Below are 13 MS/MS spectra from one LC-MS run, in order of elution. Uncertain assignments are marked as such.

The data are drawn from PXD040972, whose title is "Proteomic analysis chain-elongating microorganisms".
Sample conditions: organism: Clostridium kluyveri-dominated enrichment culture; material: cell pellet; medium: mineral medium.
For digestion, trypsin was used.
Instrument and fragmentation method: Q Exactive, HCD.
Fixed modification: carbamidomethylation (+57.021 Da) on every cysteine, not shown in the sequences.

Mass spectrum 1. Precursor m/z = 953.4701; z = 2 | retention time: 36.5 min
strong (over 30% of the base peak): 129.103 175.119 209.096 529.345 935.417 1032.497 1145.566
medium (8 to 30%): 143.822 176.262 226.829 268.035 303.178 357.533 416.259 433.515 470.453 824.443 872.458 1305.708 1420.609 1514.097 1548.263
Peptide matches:
- LKDKCDICNNDIIQR isolated at M+1 | high, 95%
Explained peaks:
175.119 y(1)
303.178 y(2)
416.259 y(3)
529.345 y(4)
872.458 y(7)
1032.497 y(8)
1145.566 y(9)
1420.609 y(11)

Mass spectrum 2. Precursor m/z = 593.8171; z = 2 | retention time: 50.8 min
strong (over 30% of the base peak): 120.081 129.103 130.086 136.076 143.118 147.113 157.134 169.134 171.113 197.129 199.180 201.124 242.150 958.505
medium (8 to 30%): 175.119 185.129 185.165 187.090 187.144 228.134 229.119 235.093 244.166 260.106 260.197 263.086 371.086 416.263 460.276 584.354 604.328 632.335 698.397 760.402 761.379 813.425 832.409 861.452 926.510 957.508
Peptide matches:
- GIALAEGN[Deamidated]EALK | very high, 98%
Explained peaks:
147.113 y(1)
260.197 y(2)
460.276 y(4)
832.409 y(8)
171.113 b(2)
242.150 b(3)
129.103 y(1)-H2O
130.086 y(1)-NH3
143.118 a(2)

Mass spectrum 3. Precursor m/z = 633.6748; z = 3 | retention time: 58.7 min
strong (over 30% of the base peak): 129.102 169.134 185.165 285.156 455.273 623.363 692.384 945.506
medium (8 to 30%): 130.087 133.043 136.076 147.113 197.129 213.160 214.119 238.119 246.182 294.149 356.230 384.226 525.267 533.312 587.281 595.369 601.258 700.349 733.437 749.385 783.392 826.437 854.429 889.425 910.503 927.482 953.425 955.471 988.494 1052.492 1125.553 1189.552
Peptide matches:
- LVGGVAVIHVGAATETEM[Oxidation]K isolated at M+1 | high, 90%
Explained peaks:
147.113 y(1)
294.149 y(2)
953.425 y(9)
1052.492 y(10)
1189.552 y(11)
213.160 b(2)
129.102 y(1)-H2O
130.087 y(1)-NH3
889.425 y(9)-CH4SO
988.494 y(10)-CH4SO
1125.553 y(11)-CH4SO
185.165 a(2)
214.119 internal VGG
285.156 internal GGVA

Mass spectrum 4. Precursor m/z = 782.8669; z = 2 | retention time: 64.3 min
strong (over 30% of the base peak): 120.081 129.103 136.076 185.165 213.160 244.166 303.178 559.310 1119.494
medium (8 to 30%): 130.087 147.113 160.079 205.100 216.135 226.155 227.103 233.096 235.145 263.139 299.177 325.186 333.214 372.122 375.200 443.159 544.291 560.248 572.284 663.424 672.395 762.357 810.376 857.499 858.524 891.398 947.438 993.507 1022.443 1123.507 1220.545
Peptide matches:
- IVMTPMENCLNNK isolated at M+1 | very high, 99%
Explained peaks:
147.113 y(1)
375.200 y(3)
762.357 y(6)
891.398 y(7)
1022.443 y(8)
1119.494 y(9)
560.248 y(9) 2+
1220.545 y(10)
213.160 b(2)
129.103 y(1)-H2O
130.087 y(1)-NH3
185.165 a(2)

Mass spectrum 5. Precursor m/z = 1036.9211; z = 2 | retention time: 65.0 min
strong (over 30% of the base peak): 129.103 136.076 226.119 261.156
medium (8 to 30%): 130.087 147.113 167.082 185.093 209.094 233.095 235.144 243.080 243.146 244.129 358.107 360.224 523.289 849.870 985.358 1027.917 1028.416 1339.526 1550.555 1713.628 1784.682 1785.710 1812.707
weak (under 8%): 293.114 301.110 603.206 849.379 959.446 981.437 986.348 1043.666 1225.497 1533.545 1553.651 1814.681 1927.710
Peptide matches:
- EMDSGTLNDEGSYEYVNK + a sodium ion in place of a proton (+21.982 Da) (site open) | high, 90%
Explained peaks:
147.113 y(1)
261.156 y(2)
360.224 y(3)
523.289 y(4)
959.446 y(8)
1225.497 y(10)
1339.526 y(11)
1553.651 y(13)
849.379 y(15) 2+
985.358 b(9)
1550.555 b(14)
1713.628 b(15)
1812.707 b(16)
129.103 y(1)-H2O
130.087 y(1)-NH3
243.146 y(2)-H2O
244.129 y(2)-NH3
243.080 b(2)-H2O
358.107 b(3)-H2O
603.206 b(6)-H2O
1533.545 b(14)-NH3
233.095 a(2)
1784.682 a(16)
1027.917 parent-H2O 2+
1028.416 parent-NH3 2+
293.114 internal YE
136.076 imm(Y)

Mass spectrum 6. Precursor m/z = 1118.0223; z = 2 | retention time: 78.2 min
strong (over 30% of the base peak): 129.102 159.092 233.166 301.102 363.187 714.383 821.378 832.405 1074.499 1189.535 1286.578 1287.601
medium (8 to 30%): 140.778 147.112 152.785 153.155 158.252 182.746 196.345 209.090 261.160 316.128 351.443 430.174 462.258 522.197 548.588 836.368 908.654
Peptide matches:
- IFWENMKPN[Deamidated]GGGAPSGEVSEK | high, 90%
Explained peaks:
147.112 y(1)
363.187 y(3)
462.258 y(4)
832.405 y(8)
1074.499 y(12)
1189.535 y(13)
1286.578 y(14)
261.160 b(2)
821.378 b(6)
129.102 y(1)-H2O
233.166 a(2)
316.128 internal WE
430.174 internal WEN
159.092 imm(W)

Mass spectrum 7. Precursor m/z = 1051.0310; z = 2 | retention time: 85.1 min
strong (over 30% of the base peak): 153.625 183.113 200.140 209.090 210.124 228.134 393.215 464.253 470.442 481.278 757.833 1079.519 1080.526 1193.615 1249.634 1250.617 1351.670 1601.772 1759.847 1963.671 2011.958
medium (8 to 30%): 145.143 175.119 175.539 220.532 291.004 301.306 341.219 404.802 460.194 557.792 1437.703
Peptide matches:
- QVISAYSTGITETSCVNLR isolated at M+2 | high, 90%
Explained peaks:
175.119 y(1)
1079.519 y(9)
1249.634 y(11)
1437.703 y(13)
228.134 b(2)
341.219 b(3)
1250.617 b(12)
1351.670 b(13)
210.124 b(2)-H2O
481.278 b(5)-H2O
200.140 a(2)
1080.526 y(9) M+1

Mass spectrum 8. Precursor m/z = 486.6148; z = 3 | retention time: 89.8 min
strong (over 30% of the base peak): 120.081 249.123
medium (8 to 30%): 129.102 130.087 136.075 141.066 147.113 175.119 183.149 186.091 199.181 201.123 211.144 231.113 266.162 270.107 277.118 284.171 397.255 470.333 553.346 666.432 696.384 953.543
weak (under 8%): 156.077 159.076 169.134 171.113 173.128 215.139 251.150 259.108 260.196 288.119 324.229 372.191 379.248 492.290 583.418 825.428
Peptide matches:
- EFIIGTEIGVLHK isolated at M+2 | very high, 99%
Explained peaks:
147.113 y(1)
284.171 y(2)
397.255 y(3)
553.346 y(5)
666.432 y(6)
953.543 y(9)
277.118 b(2)
129.102 y(1)-H2O
130.087 y(1)-NH3
266.162 y(2)-H2O
379.248 y(3)-H2O
259.108 b(2)-H2O
372.191 b(3)-H2O
249.123 a(2)
141.066 internal GT-H2O
159.076 internal GT
171.113 internal IG
251.150 internal LH
270.107 internal GTE-H2O
288.119 internal GTE
120.081 imm(F)

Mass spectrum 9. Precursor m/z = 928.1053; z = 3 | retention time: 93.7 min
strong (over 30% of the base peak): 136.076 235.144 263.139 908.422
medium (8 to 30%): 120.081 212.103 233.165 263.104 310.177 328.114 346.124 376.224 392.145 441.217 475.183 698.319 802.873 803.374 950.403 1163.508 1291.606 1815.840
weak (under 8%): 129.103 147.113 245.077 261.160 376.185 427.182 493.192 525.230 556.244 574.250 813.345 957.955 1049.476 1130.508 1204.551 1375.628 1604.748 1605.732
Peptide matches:
- LFDFQSNVDNISHM[Oxidation]YAHRDKSNK | low, 40%
- other | low, 60%
Explained peaks:
147.113 y(1)
1130.508 y(19) 2+
261.160 b(2)
376.185 b(3)
129.103 y(1)-H2O
1049.476 b(9)-NH3
1163.508 b(10)-NH3
233.165 a(2)
120.081 imm(F)
136.076 imm(Y)

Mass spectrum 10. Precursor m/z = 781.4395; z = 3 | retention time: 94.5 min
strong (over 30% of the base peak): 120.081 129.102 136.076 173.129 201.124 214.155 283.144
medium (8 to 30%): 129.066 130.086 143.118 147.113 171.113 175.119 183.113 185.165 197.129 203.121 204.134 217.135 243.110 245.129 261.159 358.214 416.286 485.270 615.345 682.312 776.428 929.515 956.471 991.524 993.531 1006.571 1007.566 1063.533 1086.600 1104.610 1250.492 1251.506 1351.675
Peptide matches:
- AGIKDPNRPIGSFIFLGPTGVGK isolated at M+1 | low, 40%
- AGIKDPN[Deamidated]RPIGSFIFLGPTGVGK | very low, 20%
- other | low, 40%
The 1 Da shift has two readings: isotope or deamidation.
Explained peaks for the leading candidate:
147.113 y(1)
204.134 y(2)
615.345 y(7)
129.066 b(2)
485.270 b(5)
129.102 y(1)-H2O
130.086 y(1)-NH3
214.155 a(3)
120.081 imm(F)

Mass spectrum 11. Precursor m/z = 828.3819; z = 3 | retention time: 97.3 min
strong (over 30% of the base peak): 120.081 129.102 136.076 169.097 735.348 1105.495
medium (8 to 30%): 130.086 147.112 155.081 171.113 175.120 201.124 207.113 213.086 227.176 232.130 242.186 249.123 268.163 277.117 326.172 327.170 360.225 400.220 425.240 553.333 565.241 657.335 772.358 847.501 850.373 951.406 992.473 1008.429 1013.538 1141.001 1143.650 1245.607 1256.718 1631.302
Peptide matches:
- LKPDIVTMDMTMPGTDGIECTR isolated at M+2 | high, 90%
Explained peaks:
175.120 y(1)
565.241 y(4)
735.348 y(6)
850.373 y(7)
951.406 y(8)
1008.429 y(9)
1105.495 y(10)
242.186 b(2)
1013.538 b(9)
1245.607 b(11)
326.172 internal PDI
425.240 internal PDIV

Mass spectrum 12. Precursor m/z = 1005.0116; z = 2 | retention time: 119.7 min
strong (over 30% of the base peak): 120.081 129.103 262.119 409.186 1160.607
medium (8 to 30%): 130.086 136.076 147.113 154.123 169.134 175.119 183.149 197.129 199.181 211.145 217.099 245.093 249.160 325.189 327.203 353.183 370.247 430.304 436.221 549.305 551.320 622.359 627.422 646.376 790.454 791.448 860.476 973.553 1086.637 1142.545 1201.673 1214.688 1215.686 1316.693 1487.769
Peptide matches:
- FNFLGNN[Deamidated]DIIVDSEGILK | high, 95%
Explained peaks:
147.113 y(1)
430.304 y(4)
646.376 y(6)
860.476 y(8)
973.553 y(9)
1086.637 y(10)
1201.673 y(11)
1316.693 y(12)
1487.769 y(14)
262.119 b(2)
409.186 b(3)
129.103 y(1)-H2O
130.086 y(1)-NH3
245.093 b(2)-NH3
120.081 imm(F)

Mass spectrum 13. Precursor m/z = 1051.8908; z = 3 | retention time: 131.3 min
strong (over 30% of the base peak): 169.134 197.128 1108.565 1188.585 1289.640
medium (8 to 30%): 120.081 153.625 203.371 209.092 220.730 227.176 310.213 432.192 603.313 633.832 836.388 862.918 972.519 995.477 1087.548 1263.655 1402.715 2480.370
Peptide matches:
- GVAHVSLESDIPVIFSVLTTDNIEQAIER isolated at M+1 | high, 90%
Explained peaks:
972.519 y(8)
1087.548 y(9)
1188.585 y(10)
1289.640 y(11)
1402.715 y(12)
995.477 b(10)
1108.565 b(11)
603.313 b(12) 2+
169.134 internal PV-CO
197.128 internal PV
310.213 internal IPV
120.081 imm(F)